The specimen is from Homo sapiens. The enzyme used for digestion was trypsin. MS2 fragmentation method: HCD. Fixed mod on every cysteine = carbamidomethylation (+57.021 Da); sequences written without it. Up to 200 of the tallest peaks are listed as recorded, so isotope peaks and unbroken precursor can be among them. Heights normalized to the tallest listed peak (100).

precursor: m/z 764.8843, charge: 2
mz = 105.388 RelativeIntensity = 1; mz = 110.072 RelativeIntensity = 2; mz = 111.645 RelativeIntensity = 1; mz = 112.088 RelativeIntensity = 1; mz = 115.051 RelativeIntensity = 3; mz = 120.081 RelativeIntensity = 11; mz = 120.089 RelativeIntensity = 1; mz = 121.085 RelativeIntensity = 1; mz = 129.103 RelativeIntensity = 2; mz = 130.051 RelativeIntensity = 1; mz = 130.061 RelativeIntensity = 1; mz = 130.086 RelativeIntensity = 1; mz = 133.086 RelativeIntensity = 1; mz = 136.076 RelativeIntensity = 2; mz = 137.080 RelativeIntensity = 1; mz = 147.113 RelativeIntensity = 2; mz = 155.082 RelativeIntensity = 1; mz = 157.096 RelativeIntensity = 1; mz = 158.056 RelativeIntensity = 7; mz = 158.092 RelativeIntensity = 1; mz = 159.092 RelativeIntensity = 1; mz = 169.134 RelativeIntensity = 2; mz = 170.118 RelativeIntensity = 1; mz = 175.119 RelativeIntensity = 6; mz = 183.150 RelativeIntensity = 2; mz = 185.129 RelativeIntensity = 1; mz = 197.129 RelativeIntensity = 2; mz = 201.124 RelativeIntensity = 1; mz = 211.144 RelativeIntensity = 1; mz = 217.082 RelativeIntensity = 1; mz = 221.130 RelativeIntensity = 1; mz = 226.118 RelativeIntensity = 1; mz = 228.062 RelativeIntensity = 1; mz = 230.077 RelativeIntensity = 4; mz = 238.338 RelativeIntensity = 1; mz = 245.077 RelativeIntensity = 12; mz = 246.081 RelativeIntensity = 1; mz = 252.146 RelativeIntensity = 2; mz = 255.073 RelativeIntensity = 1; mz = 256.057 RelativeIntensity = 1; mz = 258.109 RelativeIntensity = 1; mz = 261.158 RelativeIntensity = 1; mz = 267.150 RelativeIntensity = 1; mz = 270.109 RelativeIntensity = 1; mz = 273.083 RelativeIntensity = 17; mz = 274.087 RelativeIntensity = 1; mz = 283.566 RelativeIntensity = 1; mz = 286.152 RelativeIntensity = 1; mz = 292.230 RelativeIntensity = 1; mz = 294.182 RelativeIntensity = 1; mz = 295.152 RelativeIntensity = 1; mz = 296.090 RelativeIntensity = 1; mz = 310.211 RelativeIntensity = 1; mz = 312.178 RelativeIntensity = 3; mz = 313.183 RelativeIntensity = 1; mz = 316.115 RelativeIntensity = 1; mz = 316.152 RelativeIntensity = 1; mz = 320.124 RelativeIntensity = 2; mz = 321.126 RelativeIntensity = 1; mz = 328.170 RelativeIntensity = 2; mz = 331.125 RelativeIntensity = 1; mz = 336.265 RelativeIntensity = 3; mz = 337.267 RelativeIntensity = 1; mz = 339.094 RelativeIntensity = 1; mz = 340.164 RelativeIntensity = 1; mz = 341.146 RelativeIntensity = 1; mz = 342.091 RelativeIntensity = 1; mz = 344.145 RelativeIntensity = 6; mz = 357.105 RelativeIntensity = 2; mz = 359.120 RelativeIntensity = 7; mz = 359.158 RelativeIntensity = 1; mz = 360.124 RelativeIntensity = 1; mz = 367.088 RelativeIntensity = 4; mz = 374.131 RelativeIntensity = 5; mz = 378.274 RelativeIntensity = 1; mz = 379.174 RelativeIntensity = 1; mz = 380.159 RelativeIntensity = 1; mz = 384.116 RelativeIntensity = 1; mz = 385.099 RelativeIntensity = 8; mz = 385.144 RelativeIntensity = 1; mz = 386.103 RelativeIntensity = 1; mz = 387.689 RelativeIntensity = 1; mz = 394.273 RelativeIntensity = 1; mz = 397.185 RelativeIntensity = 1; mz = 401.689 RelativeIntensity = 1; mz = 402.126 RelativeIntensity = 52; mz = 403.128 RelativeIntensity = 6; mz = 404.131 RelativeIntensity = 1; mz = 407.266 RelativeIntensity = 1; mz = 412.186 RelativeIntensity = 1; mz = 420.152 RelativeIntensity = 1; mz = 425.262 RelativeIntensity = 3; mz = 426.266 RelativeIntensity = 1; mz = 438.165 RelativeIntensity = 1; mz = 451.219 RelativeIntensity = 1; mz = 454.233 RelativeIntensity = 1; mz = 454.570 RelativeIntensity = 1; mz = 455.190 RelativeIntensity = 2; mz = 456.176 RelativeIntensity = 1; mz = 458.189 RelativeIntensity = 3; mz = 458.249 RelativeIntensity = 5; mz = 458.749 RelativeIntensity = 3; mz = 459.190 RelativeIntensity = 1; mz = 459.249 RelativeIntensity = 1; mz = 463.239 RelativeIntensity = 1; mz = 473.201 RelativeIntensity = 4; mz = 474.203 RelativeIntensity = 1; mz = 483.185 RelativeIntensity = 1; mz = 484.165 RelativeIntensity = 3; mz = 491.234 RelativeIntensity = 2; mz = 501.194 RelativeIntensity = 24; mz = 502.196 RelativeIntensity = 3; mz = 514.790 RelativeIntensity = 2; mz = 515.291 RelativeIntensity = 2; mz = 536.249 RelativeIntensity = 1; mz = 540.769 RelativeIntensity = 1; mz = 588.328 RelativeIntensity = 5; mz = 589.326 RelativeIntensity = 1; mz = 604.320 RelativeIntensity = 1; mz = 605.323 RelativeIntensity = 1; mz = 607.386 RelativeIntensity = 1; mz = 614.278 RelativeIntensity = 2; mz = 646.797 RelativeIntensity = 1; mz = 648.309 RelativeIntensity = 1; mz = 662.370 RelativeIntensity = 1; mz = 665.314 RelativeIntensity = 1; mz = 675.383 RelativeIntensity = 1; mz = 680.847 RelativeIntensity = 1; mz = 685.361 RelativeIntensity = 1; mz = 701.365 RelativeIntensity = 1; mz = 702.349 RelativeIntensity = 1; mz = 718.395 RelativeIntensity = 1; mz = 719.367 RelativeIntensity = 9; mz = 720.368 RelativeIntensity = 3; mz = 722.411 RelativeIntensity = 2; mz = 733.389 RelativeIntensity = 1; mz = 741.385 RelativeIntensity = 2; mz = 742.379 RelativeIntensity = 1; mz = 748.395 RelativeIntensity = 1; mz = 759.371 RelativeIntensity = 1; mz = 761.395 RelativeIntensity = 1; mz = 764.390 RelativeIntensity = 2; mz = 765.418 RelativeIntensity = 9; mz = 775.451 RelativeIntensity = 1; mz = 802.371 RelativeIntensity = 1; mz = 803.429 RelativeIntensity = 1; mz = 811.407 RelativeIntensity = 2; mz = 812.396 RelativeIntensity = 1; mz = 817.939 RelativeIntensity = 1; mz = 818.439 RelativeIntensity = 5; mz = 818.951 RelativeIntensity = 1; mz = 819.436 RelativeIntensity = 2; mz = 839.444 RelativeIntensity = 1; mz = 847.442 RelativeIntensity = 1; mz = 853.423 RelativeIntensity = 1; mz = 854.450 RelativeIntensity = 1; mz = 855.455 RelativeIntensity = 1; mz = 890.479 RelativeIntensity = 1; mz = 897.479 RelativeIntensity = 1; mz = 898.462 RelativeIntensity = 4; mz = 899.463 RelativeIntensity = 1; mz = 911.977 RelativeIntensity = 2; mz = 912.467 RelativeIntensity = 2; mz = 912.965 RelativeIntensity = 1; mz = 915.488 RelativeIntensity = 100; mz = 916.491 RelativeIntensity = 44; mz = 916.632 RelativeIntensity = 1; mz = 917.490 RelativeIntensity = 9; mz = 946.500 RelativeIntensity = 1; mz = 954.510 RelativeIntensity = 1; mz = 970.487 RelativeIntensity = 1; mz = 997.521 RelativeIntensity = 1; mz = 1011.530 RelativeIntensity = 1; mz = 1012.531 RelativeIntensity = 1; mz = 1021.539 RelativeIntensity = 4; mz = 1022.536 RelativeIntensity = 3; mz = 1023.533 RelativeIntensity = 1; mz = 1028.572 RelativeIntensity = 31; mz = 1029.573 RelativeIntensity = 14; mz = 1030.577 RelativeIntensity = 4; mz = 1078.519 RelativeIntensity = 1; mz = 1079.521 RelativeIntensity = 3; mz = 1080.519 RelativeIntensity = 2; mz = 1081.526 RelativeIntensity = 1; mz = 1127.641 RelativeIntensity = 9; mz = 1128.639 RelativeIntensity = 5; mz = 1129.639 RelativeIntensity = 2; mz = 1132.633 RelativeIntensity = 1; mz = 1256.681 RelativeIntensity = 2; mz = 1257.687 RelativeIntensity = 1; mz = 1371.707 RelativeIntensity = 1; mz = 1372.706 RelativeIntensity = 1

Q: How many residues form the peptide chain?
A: The peptide has 12 residues.

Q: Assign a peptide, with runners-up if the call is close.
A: [Carbamyl]-NDEVLPVMYIHR (very high, 99%)

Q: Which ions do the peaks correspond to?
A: {"175.119": "y1", "312.178": "y2", "425.262": "y3", "588.328": "y4", "719.367": "y5", "818.439": "y6", "915.488": "y7", "458.249": "y7(2+)", "1028.572": "y8", "514.790": "y8(2+)", "1127.641": "y9", "1256.681": "y10", "1371.707": "y11", "158.056": "b1", "273.083": "b2", "402.126": "b3", "501.194": "b4", "614.278": "b5", "158.092": "y1-NH3", "295.152": "y2-NH3", "898.462": "y7-NH3", "255.073": "b2-H2O", "256.057": "b2-NH3", "384.116": "b3-H2O", "385.099": "b3-NH3", "483.185": "b4-H2O", "484.165": "b4-NH3", "130.061": "a1", "374.131": "a3", "473.201": "a4", "169.134": "int(PV-CO)", "183.150": "int(LP-CO)", "197.129": "int(PV)", "211.144": "int(LP)", "217.082": "int(DE-CO)", "245.077": "int(DE)", "310.211": "int(VLP)", "328.170": "int(PVM)", "344.145": "int(DEV)", "491.234": "int(PVMY)", "604.320": "int(PVMYI)", "110.072": "imm(H)", "112.088": "imm(R-NH3)", "136.076": "imm(Y)", "137.080": "imm(Y) isotope", "246.081": "int(DE) isotope", "274.087": "b2 isotope", "313.183": "y2 isotope", "386.103": "b3-NH3 isotope", "403.128": "b3 isotope", "404.131": "b3 2nd isotope", "426.266": "y3 isotope", "458.749": "y7(2+) isotope", "459.249": "y7(2+) 2nd isotope", "474.203": "a4 isotope", "502.196": "b4 isotope", "515.291": "y8(2+) isotope", "589.326": "y4 isotope", "605.323": "int(PVMYI) isotope", "720.368": "y5 isotope", "819.436": "y6 isotope", "899.463": "y7-NH3 isotope", "916.491": "y7 isotope", "917.490": "y7 2nd isotope", "1029.573": "y8 isotope", "1030.577": "y8 2nd isotope", "1128.639": "y9 isotope", "1129.639": "y9 2nd isotope", "1257.687": "y10 isotope", "1372.706": "y11 isotope"}

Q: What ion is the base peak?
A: Assignment for m/z 915.488: y7, i.e. the last 7 residues (PVMYIHR), charge 1+.